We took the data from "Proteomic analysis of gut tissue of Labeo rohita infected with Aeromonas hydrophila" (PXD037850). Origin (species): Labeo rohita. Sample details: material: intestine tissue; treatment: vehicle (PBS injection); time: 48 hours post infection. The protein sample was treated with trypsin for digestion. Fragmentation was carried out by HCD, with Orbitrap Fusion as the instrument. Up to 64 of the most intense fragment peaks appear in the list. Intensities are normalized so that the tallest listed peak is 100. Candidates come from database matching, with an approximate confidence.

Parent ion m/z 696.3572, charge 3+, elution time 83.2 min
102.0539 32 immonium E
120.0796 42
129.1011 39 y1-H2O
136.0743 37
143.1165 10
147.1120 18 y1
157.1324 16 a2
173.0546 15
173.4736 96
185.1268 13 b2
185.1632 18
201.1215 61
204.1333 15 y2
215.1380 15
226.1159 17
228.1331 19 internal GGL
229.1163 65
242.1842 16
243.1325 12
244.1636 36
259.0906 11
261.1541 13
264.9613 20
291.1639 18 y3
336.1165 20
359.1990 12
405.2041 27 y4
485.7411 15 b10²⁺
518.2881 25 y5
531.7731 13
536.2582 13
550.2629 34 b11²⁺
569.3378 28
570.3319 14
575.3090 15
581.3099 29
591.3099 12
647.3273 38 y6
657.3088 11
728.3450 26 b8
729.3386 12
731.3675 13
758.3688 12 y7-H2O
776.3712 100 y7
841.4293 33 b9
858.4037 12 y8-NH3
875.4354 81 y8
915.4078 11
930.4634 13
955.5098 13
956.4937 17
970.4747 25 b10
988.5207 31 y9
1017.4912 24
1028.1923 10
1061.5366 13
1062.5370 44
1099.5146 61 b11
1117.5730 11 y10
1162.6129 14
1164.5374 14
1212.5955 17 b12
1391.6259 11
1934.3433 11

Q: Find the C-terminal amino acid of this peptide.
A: Lysine, symbol K.

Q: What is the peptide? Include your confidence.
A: LAEKGDGGLEELVEELNSGK
Estimated confidence: 99%

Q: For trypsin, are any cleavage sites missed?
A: The peptide has 1, after K4.

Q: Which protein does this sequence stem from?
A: Drebrin-like protein (H4Q32_006931, A0ABQ8MEM0), residues 42 to 61 (not unique: other genes encoding it, 1).

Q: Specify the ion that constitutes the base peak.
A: The ion y7 gives the peak at m/z 776.3712; it corresponds to the last 7 residues (EELNSGK), charge 1+.